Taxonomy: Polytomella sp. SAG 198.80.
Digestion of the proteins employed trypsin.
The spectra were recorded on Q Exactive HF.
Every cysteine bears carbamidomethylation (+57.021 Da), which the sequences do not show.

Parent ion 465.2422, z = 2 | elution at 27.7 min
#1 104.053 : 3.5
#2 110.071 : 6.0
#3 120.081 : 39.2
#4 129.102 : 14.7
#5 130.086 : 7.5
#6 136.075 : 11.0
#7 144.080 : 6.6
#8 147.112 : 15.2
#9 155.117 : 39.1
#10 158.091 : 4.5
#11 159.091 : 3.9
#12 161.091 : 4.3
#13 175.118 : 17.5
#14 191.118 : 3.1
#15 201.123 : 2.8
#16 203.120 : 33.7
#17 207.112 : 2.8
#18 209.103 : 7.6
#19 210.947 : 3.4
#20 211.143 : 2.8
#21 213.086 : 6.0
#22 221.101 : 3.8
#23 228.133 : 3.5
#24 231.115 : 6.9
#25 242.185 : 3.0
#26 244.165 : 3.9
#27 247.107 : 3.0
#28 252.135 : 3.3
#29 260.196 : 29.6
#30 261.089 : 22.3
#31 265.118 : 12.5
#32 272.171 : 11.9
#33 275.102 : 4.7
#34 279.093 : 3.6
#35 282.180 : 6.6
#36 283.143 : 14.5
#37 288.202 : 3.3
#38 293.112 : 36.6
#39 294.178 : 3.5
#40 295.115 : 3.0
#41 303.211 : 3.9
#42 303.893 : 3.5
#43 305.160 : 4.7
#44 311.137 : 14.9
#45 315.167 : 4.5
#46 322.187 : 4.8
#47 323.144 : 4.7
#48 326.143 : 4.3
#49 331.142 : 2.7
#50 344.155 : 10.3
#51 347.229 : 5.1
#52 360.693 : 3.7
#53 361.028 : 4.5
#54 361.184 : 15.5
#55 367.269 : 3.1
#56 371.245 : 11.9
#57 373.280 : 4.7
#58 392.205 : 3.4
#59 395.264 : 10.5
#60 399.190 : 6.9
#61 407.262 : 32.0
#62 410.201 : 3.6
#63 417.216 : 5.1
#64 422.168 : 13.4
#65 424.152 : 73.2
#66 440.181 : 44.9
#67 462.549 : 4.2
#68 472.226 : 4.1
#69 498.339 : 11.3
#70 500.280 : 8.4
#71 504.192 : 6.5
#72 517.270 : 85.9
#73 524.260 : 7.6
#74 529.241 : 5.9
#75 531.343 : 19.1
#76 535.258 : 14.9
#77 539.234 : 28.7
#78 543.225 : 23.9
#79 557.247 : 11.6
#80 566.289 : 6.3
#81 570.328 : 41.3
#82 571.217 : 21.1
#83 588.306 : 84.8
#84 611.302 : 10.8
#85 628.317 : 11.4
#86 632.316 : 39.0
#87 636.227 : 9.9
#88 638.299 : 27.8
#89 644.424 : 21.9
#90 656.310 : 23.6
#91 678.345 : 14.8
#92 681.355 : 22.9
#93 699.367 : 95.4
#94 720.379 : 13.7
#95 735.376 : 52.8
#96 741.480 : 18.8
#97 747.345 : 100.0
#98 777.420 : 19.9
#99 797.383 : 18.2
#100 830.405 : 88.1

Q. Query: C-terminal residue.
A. Lysine [K].

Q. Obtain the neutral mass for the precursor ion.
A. In daltons, 928.470, from (m/z − 1.00728) × 2.

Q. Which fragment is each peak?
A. 147.112 = y1 +K, 260.196 = y2 +I, 407.262 = y3 +F, 570.328 = y4 +Y, 699.367 = y5 +E, 830.405 = y6 +M, 231.115 = b2 +VM, 129.102 = y1-H2O, 130.086 = y1-NH3, 242.185 = y2-H2O, 681.355 = y5-H2O, 203.120 = a2, 422.168 = int. EYF-H2O, 424.152 = int. MEY, 440.181 = int. EYF, 571.217 = int. MEYF, 104.053 = M immonium, 120.081 = F immonium, 136.075 = Y immonium

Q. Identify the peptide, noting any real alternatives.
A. VMEYFIK
Match confidence: 0.99

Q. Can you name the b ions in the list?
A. b2.